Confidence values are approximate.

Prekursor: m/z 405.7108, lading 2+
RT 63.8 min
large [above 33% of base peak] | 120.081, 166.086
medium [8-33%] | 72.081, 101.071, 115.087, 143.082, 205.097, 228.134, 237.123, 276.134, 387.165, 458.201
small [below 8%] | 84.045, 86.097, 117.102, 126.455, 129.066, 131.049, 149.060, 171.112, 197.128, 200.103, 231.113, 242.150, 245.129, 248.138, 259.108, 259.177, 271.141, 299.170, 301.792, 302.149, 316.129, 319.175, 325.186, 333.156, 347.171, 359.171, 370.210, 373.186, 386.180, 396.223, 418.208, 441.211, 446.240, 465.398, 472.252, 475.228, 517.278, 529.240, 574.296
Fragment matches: y(1) +F at 166.086; y(2) +A at 237.123; y(4) +FG at 441.211; b(2) +AA at 143.082; b(3) +V at 242.150; b(4) +Q at 370.210; b(5) +F at 517.278; b(6) +G at 574.296; y(3)-H2O at 276.134; a(2) at 115.087; internal GA at 129.066; internal AV at 171.112; internal FG at 205.097; internal VQ at 228.134; internal AVQ at 299.170; internal QFG at 333.156; internal AVQF at 446.240; imm. V at 72.081; imm. Q-NH3 at 84.045; imm. Q at 101.071; imm. F at 120.081
Top hit: AAVQFGAF
Assignment confidence: very strong
Molecular formula: C39H55N9O10; Explained intensity: 77%; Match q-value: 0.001; Protein: RNA polymerase II degradation factor 1 (SMACR_00817, A0A8S9A1L1); Location: 444-451; Protein's organism: Sordaria macrospora; Neutral mass: 809.407 Da

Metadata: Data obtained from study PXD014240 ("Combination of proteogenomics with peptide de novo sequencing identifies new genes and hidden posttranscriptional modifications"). Material from Sordaria macrospora was analysed. Sample conditions: strain: R19027 (wild type); genotype: wild type; genome: PRJNA391581; material: mycelium; time: 7 days; medium: BMM liquid medium; method: trypsin digestion, pH 8. Cleavage enzyme: trypsin.